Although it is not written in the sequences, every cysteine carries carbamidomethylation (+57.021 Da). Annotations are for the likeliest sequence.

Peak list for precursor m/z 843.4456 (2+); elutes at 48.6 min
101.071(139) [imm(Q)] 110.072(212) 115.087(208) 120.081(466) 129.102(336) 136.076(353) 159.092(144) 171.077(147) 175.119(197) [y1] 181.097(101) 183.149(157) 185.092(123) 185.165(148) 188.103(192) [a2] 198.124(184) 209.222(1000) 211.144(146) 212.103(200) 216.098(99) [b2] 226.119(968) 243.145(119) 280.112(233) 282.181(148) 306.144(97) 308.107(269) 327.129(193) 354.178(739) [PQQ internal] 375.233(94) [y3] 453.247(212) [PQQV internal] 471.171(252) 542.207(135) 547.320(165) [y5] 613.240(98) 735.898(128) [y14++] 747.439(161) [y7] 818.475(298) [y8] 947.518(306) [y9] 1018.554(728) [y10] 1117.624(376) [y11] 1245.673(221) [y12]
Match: NTPQQVAEATVTALSR - 99%
Modified residues: none; Elemental formula: C70H120N22O26; Calculated mass: 1684.8744 Da; Bond coverage: 10 of 15; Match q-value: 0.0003; Neutral mass: 1684.877 Da

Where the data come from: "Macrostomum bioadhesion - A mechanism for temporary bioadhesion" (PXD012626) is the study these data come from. organism=Macrostomum lignano. Experimental condition: strain: DV1. Proteolytic enzyme: trypsin. Setup: Q Exactive, HCD.